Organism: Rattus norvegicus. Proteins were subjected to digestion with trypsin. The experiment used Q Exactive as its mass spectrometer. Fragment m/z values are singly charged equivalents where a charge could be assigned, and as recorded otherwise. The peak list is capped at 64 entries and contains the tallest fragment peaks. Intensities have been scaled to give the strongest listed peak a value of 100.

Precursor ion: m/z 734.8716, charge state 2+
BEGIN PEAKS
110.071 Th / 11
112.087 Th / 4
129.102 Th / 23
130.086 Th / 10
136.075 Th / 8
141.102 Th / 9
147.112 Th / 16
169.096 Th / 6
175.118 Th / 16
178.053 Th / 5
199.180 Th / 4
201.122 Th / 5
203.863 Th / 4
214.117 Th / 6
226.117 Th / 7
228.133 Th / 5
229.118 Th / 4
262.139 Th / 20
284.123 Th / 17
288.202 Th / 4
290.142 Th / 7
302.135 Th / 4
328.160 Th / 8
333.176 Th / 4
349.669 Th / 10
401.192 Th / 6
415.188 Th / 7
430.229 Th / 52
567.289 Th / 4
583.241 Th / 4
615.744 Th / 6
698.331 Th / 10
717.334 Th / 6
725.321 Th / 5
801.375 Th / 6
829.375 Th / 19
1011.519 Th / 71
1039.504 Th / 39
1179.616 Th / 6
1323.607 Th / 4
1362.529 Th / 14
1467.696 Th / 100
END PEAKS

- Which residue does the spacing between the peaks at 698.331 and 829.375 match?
  The gap equals 131.044 and corresponds to methionine (M), which has a residue mass of 131.040.

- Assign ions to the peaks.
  [(110.071, "imm H"), (112.087, "imm R-NH3"), (129.102, "y1-H2O"), (130.086, "y1-NH3"), (147.112, "y1"), (262.139, "y2"), (284.123, "internal PAD"), (333.176, "y3"), (415.188, "b6++"), (430.229, "y4"), (698.331, "b5"), (801.375, "a6"), (829.375, "b6"), (1011.519, "a8"), (1039.504, "b8")]

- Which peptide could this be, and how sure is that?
  #1 RHEQFMPIPADK [confident, 99%]

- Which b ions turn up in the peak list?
  b5, b6 and b8.

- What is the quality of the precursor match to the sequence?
  Theory gives m/z 734.8719; the error is then -0.4 ppm.

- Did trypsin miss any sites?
  The sequence shows 1: after R1.